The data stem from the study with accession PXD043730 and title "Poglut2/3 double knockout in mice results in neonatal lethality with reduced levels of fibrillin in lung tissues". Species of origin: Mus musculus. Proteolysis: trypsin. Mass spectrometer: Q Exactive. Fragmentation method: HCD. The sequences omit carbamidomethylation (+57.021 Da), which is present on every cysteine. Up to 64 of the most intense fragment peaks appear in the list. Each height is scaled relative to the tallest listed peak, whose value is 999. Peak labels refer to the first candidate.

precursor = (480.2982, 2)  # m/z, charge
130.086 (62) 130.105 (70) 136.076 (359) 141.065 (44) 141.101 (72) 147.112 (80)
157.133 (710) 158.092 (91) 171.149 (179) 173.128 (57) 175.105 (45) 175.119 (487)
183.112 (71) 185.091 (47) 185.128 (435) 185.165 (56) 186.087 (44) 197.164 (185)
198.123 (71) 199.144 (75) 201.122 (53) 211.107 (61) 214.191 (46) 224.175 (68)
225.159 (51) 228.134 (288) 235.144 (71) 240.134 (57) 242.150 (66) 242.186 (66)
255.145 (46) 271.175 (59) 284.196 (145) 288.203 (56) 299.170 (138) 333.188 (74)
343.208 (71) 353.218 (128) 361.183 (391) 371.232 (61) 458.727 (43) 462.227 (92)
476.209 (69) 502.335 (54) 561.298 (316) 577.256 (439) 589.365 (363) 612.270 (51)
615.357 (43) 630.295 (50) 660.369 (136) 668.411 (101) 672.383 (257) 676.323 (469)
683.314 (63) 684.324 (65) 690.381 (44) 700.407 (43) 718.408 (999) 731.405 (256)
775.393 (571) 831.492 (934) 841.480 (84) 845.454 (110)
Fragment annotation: y1 +R (175.119), y2 +I (288.203), y4 +TL (502.335), y5 +S (589.365), y6 +E (718.408), y7 +L (831.492), b2 +KL (242.186), b3 +E (371.232), y1-NH3 (158.092), y2-NH3 (271.175), b2-H2O (224.175), b2-NH3 (225.159), b3-H2O (353.218), a2 (214.191)
Peptide: KLESTLIR
Reliability: near certain
Molecular formula: C42H78N12O13
Error: +0.7 ppm
Backbone bonds with an ion: 6 of 7
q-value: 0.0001
Source protein: Dipeptidyl peptidase 2 (Dpp7, Q9ET22)
Position in protein: 473-480
Observed mass: 958.582 Da
Likely co-fragmented peptide: AIVVTDGER/2 at m/z 480.26, with b2 (185.128), b3 (284.196), y3 (361.183), y4 (476.209), y5 (577.256), y6 (676.323), y7 (775.393)